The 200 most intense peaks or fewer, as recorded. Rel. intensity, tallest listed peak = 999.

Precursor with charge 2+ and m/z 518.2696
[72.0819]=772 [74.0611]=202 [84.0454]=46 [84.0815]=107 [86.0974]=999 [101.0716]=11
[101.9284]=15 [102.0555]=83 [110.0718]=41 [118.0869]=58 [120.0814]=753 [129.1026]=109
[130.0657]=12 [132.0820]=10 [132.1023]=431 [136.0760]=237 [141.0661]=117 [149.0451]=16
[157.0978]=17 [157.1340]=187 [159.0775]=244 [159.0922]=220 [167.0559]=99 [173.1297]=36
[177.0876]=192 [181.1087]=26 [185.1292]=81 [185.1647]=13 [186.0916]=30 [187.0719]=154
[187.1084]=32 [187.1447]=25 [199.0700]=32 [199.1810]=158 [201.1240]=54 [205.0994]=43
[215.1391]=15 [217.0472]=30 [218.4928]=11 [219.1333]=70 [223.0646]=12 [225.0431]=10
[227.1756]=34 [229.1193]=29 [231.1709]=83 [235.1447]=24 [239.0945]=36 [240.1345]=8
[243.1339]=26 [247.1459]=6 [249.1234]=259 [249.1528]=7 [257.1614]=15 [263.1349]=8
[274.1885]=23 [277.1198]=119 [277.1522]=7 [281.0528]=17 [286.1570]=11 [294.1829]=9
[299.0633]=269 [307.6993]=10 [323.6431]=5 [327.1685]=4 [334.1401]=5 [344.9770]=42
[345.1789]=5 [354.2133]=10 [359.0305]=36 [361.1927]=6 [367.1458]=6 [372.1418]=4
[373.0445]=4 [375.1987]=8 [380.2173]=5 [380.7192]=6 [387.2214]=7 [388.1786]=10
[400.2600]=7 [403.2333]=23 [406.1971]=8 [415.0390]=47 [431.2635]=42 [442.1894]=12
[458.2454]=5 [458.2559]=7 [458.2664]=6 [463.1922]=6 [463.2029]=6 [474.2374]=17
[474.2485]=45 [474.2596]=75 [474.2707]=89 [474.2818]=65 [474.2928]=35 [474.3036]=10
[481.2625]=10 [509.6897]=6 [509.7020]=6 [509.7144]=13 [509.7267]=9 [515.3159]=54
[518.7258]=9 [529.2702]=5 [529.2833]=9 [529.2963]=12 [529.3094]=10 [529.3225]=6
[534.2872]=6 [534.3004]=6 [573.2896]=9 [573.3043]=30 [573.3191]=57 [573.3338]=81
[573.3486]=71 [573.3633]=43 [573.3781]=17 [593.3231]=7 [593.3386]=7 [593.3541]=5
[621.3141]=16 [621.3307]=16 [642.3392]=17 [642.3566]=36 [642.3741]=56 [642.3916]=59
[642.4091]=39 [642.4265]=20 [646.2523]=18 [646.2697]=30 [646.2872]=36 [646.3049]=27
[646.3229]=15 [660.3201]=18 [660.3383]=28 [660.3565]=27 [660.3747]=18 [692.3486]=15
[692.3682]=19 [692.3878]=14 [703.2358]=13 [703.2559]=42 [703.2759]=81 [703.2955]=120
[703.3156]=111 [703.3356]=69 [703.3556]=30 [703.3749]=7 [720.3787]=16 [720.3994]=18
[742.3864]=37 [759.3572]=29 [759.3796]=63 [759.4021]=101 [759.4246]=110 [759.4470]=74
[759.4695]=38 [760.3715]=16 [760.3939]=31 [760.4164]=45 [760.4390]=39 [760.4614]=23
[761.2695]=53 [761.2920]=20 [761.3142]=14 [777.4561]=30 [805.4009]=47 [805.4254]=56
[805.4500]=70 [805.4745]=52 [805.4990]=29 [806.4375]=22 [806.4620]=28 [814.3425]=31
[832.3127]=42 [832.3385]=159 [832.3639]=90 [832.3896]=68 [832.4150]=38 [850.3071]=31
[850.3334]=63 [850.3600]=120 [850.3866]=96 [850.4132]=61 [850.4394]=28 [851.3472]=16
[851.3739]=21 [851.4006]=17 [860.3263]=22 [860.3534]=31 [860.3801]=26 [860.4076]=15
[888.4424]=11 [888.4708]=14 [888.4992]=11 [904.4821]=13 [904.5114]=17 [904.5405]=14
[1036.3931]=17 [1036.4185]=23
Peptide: FEWVAERV
Est. probability: 0.80
Precursor neutral mass: 1034.525 Da
Fragment assignments: [(72.0819, "imm V"), (120.0814, "imm F"), (249.1234, "a2"), (159.0922, "imm W"), (277.1198, "b2"), (759.4246, "y6"), (474.2707, "y4"), (102.0555, "imm E"), (573.3338, "y5"), (118.0869, "y1"), (84.0454, "imm E-H2O"), (742.3864, "y6-NH3"), (274.1885, "y2"), (403.2333, "y3"), (257.1614, "y2-NH3"), (888.4708, "y7"), (463.2029, "b3"), (380.2173, "y6++")]

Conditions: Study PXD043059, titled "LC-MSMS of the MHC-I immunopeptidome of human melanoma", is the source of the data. The sample analysed here came from Homo sapiens. Conditions of this sample: extract: MHC class I immunoprecipitated peptides. Enzyme field: none; sample not digested. Analysis was carried out on orbitrap.